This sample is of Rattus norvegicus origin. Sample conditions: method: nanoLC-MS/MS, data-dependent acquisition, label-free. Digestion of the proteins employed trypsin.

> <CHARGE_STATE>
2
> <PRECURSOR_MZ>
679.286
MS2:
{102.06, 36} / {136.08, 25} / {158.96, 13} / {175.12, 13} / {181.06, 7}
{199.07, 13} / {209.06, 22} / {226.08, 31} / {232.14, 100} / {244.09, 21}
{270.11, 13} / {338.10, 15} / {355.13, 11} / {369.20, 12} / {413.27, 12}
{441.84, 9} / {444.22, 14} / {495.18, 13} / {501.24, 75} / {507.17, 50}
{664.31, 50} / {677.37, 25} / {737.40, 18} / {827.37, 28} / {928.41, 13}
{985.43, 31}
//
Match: ENEGTYYGPDGR
How sure: secure
Calculated mass: 1356.5582 Da | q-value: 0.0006 | Protein: Ceruloplasmin (Cp, P13635) | Location: 484-495 | Protein's organism: Rattus norvegicus | Stretches of unproven order: E1-N2, P9-D10
Peak labels: 102.06 = a1, 136.08 = immonium Y, 175.12 = y1, 226.08 = b2-H2O, 232.14 = y2, 244.09 = b2, 270.11 = internal GPD, 355.13 = b3-H2O, 444.22 = y4, 501.24 = y5, 664.31 = y6, 827.37 = y7, 928.41 = y8, 985.43 = y9